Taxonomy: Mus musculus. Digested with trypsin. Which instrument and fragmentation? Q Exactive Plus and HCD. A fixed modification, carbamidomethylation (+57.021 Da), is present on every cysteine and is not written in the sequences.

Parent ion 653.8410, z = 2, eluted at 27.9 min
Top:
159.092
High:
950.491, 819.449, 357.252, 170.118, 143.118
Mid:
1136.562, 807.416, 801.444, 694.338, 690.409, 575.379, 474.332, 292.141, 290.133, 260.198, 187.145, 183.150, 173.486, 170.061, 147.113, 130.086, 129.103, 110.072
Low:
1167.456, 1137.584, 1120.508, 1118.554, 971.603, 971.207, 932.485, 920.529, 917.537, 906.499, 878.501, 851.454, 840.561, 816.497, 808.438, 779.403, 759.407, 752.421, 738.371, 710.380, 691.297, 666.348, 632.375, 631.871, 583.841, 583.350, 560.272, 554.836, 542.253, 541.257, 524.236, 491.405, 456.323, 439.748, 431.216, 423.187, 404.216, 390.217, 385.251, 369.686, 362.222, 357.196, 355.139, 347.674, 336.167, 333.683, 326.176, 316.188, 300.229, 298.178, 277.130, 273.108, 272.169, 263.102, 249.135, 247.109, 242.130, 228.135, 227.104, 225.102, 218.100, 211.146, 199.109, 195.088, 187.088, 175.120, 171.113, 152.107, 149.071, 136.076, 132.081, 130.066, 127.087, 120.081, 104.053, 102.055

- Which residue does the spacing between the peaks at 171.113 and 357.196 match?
  The spacing comes out at 186.083. That corresponds to tryptophan (W), residue mass 186.079.

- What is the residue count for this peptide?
  Length: 10 residues.

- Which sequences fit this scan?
  #1 AVWMEDTK(+86.04)LK - strong, 90%

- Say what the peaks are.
  102.055 = immonium E; 104.053 = immonium M; 129.103 = y1-H2O; 130.086 = y1-NH3; 143.118 = a2; 147.113 = y1; 159.092 = immonium W; 171.113 = b2; 260.198 = y2; 357.196 = b3; 431.216 = int DTK(+86.04); 456.323 = y3-H2O; 474.332 = y3; 560.272 = y8-NH3^2+; 575.379 = y4; 690.409 = y5; 801.444 = y6-H2O; 819.449 = y6; 932.485 = y7-H2O; 950.491 = y7; 1118.554 = y8-H2O; 1136.562 = y8

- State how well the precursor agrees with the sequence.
  The calculated m/z equals 653.8392; accordingly, the error equals +2.7 ppm.